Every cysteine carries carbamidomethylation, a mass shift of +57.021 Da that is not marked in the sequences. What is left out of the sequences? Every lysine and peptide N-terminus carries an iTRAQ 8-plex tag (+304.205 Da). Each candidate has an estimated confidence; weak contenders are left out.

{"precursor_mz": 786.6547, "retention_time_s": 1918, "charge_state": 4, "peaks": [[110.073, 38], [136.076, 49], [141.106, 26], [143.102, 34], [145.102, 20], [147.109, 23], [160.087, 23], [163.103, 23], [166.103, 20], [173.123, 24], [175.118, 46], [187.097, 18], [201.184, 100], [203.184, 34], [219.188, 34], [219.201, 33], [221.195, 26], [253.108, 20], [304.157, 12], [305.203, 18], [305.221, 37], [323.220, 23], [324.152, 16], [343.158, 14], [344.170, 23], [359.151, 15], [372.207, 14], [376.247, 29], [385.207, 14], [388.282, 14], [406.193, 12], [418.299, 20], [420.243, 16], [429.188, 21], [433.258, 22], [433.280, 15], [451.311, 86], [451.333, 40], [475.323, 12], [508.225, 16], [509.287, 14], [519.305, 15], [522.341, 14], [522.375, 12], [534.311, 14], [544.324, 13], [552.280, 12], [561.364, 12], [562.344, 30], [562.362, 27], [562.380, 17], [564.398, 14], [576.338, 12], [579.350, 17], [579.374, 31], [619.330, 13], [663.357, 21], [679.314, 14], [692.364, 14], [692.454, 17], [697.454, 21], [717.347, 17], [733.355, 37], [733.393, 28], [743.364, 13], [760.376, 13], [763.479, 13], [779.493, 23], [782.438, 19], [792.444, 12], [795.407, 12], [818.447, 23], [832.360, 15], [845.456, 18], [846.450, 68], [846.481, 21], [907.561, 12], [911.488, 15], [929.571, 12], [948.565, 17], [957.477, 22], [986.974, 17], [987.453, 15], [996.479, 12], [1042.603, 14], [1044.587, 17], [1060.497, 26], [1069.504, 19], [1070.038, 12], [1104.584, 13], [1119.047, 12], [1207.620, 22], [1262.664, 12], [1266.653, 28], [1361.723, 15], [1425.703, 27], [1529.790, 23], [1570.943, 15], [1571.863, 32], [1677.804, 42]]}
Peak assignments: 451.311 [y1]; 579.374 [y2]; 692.454 [y3]; 779.493 [y4]; 907.561 [y5]; 619.330 [b3]; 846.450 [b5]; 1042.603 [b7]; 1262.664 [b9]; 1425.703 [b10]; 1677.804 [b12]; 1069.504 [b16^2]; 1119.047 [b17^2]; 561.364 [y2-H2O]; 562.344 [y2-NH3]; 986.974 [b15-H2O^2]; 987.453 [b15-NH3^2]; 1060.497 [b16-H2O^2]; 534.311 [a2]; 110.073 [imm H]; 136.076 [imm Y]
Assignment: QEGNLPVYGYHDPESFVQSIQK [99%]
Theoretical neutral mass: 3142.6185 Da
Precursor error: -9.2 ppm
Intensity explained: 26%
Cleavages seen: 12 of 21
Observed mass: 3142.590 Da
Residues the ladder does not order: Q1-G3, N4-L5, P6-V7, Y8-G9, H11-D12, P13-F16

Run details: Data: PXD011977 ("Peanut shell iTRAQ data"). The sample analysed here came from Arachis hypogaea. Recorded for this sample: run type: fraction series; material: shell; extract: high-pH reversed-phase peptide fraction; itraq channels: mixed treatment conditions. The proteins underwent trypsin digestion. Recorded on TripleTOF 5600.